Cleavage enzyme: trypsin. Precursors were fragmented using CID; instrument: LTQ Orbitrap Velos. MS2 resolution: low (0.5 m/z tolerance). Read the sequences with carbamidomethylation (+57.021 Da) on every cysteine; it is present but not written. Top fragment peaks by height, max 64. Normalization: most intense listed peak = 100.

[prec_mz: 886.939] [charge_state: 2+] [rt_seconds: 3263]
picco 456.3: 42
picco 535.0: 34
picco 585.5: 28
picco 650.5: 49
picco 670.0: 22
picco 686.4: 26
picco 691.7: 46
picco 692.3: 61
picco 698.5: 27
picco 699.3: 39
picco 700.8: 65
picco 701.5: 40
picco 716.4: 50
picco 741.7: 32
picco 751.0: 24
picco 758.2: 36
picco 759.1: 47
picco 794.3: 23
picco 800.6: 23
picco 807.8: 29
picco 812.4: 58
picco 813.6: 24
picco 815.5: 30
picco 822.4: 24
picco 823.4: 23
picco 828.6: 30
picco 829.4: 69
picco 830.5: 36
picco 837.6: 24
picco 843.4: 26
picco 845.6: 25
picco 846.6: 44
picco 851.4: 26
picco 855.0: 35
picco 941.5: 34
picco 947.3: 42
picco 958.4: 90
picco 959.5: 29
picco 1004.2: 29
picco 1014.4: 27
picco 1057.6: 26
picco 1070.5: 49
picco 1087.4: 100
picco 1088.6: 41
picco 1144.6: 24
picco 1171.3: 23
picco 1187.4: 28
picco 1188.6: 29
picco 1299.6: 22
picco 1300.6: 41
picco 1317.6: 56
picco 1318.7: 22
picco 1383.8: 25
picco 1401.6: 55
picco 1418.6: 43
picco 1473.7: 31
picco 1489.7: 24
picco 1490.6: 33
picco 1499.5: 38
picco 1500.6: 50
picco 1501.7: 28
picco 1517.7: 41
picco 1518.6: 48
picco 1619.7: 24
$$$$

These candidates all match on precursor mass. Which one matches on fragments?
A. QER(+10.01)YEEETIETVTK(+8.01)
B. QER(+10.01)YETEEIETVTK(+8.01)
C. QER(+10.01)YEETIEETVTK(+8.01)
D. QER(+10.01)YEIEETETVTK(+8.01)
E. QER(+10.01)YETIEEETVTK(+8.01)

Choose D, QER(+10.01)YEIEETETVTK(+8.01). Matched b and y ions per candidate: 13 for A, 12 for B, 12 for C, 16 for D and 12 for E.

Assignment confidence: near certain, 99%
Annotation: 456.3 -> y4, 686.4 -> y6, 815.5 -> y7, 1057.6 -> y9, 716.4 -> b5, 829.4 -> b6, 958.4 -> b7, 1087.4 -> b8, 1188.6 -> b9, 1317.6 -> b10, 1418.6 -> b11, 1517.7 -> b12, 699.3 -> b5-NH3, 812.4 -> b6-NH3, 1070.5 -> b8-NH3, 1299.6 -> b10-H2O, 1401.6 -> b11-NH3, 1489.7 -> a12, 813.6 -> b6-NH3 isotope, 830.5 -> b6 isotope, 959.5 -> b7 isotope, 1088.6 -> b8 isotope, 1318.7 -> b10 isotope, 1518.6 -> b12 isotope